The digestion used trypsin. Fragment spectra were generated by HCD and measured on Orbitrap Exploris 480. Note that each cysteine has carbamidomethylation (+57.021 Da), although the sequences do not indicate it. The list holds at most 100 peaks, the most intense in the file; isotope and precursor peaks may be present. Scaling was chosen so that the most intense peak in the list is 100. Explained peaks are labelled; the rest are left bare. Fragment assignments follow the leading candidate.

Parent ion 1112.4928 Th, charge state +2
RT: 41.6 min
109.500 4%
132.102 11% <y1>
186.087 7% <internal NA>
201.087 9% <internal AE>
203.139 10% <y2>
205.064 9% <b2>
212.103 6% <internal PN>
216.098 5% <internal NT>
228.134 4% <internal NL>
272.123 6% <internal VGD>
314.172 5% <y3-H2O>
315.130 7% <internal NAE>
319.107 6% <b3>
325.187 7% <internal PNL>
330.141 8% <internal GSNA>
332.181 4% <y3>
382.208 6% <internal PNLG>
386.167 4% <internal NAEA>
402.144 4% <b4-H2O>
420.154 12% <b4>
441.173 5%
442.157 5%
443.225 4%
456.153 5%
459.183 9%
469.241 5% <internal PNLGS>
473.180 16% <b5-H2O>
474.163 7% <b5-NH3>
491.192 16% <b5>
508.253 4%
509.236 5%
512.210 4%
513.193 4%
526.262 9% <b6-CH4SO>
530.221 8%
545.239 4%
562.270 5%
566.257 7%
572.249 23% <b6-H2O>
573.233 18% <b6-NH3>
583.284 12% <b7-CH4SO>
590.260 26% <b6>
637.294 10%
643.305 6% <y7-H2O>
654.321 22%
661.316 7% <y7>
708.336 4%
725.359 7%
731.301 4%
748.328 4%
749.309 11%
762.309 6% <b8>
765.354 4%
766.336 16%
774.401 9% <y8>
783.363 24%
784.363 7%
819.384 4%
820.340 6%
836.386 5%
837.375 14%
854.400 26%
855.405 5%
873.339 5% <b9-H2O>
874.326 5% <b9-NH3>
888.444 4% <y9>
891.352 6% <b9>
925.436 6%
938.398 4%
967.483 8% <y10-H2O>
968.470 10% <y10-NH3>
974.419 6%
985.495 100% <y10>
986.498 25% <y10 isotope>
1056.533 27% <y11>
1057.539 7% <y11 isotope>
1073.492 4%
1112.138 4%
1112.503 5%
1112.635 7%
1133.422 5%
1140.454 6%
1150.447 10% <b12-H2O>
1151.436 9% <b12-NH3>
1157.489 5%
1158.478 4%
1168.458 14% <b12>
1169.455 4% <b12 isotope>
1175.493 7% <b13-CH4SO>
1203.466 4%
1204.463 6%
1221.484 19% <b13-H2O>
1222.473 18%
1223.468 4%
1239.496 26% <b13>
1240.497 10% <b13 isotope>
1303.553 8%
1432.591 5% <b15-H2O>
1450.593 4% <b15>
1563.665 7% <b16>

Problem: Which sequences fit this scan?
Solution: GM(ox)NTAVGDEGGYAPNLGSNAEAL
Estimated confidence: firm

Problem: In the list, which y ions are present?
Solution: y1, y2, y3, y7, y8, y9, y10 and y11.

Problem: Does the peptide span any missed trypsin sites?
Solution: None.

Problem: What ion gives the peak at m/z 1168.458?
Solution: The annotation at m/z 1168.458 is b12, which stands for the first 12 residues (GMNTAVGDEGGY), charge 1+.